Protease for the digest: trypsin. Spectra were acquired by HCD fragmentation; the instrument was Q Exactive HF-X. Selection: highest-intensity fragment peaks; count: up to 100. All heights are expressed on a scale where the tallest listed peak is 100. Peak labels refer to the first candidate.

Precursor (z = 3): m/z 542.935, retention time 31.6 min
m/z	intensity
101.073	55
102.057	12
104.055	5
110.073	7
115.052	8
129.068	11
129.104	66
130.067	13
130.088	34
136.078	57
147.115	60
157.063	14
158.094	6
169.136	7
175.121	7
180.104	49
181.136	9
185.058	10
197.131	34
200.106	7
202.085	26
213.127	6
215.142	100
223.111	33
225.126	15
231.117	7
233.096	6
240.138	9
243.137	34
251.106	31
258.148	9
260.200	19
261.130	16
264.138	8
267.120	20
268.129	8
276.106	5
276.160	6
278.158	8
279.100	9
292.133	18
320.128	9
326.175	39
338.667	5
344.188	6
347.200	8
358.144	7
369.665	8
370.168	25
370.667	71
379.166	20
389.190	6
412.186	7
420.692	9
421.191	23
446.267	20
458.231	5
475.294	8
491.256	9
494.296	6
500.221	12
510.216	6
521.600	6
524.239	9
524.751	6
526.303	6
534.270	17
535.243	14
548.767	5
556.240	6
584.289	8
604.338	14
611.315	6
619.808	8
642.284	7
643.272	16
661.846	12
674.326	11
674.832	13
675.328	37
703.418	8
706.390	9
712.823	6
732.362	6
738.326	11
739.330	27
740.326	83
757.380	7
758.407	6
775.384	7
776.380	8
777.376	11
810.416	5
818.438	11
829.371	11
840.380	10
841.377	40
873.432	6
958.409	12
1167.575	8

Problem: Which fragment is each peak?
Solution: 101.073 (imm Q); 102.057 (imm E); 104.055 (imm M); 129.104 (y1-18); 130.088 (y1-17); 136.078 (imm Y); 147.115 (y1); 197.131 (b2-64); 258.148 (y2-18); 261.130 (b2); 276.160 (y2); 347.200 (y3); 389.190 (b3); 475.294 (y4); 491.256 (y8^2); 521.600 (precursor-64^3); 548.767 (y9^2); 584.289 (y10^2); 604.338 (y5); 619.808 (y11^2); 674.832 (y12-18^2); 675.328 (y12-17^2); 818.438 (y7); 1167.575 (y10)

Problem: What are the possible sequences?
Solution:
1. LM[Oxidation]QAADYDVEKAEK 0.99

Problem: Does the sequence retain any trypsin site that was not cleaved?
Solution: Number missed: 1, directly after K11.

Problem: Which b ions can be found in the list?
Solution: b2 and b3.

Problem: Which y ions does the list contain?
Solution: y1, y2, y3, y4, y5, y7, y8, y9, y10 and y11.